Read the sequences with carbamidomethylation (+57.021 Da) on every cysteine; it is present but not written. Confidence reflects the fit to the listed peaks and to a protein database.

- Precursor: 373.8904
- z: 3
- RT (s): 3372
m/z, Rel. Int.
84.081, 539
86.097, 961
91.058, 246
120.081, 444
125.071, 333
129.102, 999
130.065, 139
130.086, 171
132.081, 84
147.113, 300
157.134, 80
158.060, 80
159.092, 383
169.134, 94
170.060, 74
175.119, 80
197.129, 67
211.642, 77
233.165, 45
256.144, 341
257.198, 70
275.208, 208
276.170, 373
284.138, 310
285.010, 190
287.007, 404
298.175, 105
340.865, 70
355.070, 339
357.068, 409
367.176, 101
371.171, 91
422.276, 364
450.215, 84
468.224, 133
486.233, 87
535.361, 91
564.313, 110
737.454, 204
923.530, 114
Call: VPWTTIFKK
Confidence in the match: 99%
Precursor error: +0.5 ppm
Explained intensity: 56%
Cleavages seen: 7 of 8
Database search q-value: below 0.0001
Protein's organism: Dreissena polymorpha
Residues the ladder does not order: none
Fragment matches:
- 129.102: y1-H2O
- 86.097: Imm-L/I
- 84.081: Imm-K-NH3
- 120.081: Imm-F
- 159.092: Imm-W
- 422.276: y3
- 147.113: y1
- 275.208: y2
- 737.454: y6
- 130.086: y1-NH3
- 923.530: y7
- 169.134: a2
- 535.361: y4
- 486.233: internal-PWTT
- 211.642: y3++
- 257.198: y2-H2O
- 340.865: y8+++
- 197.129: b2

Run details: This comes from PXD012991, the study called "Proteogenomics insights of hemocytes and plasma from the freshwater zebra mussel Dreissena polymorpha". Species of origin: Dreissena polymorpha. Proteolysis was carried out with trypsin. The peptides were measured on Q Exactive.